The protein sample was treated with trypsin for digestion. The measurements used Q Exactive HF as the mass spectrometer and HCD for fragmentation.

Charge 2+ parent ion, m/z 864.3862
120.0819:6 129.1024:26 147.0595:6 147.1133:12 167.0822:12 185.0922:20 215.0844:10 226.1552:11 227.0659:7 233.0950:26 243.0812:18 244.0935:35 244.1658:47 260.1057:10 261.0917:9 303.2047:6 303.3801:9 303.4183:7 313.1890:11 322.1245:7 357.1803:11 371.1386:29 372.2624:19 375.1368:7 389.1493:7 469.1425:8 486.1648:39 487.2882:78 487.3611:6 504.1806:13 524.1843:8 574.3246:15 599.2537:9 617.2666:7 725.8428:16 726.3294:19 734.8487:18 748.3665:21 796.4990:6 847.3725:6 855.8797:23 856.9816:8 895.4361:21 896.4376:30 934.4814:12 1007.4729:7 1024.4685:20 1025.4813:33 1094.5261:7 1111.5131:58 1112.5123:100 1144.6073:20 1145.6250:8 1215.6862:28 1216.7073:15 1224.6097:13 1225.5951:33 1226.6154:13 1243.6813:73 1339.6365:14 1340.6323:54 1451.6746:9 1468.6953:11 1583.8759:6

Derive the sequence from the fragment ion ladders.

Since the precursor at m/z 864.3862 has charge 2+, its neutral mass is 1726.758 Da.

The y-ion series, read from the C-terminus, with a start of 19.018 (water plus a proton):
y1 147.1133: +128.0955 = K
y2 244.1658: +97.0525 = P
y3 372.2624: +128.0966 = K
y4 487.2882: +115.0258 = D
y5 574.3246: +87.0364 = S
y6 748.3665: +174.0419 = C(+71.04)
y7 895.4361: +147.0696 = F
y8 1024.4685: +129.0324 = E
y9 1111.5131: +87.0446 = S
y10 1224.6097: +113.0966 = L/I
y11 1339.6365: +115.0268 = D
MH+ minus the last y ion: 388.13 = residues left unassigned

b series read N-terminus first; origin at a proton (1.007):
b2 261.0917: +260.0844 = a gap that fits E + M (order open)
b3 389.1493: +128.0576 = Q
b4 504.1806: +115.0313 = D
b5 617.2666: +113.0860 = L/I

Combined: [gap 260.0844]QDLSEFC(+71.04)SDKPK. These steps give only the mass of each gap. Any L could be I.

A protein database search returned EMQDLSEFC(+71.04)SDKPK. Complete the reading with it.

EM accounts for the 260.0844 gap (calc. 260.083).
Total: 1726.754 Da calculated, 1726.758 Da from the precursor.

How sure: 99%
Matched peaks: 487.2882 = y4, 1111.5131 = y9, 244.1658 = y2, 486.1648 = b4-H2O, 244.0935 = internal QD, 371.1386 = b3-H2O, 129.1024 = y1-H2O, 233.0950 = a2, 855.8797 = prec-NH3^2, 748.3665 = y6, 895.4361 = y7, 1024.4685 = y8, 372.2624 = y3, 243.0812 = b2-H2O, 725.8428 = y12-NH3^2, 574.3246 = y5, 1339.6365 = y11, 504.1806 = b4, 1224.6097 = y10, 147.1133 = y1, 226.1552 = y2-H2O, 357.1803 = internal QDL, 260.1057 = internal MQ, 261.0917 = b2, 599.2537 = b5-H2O, 524.1843 = internal FC(+71.04)SD, 375.1368 = internal MQD, 389.1493 = b3, 617.2666 = b5, 322.1245 = internal FC(+71.04), 120.0819 = immonium F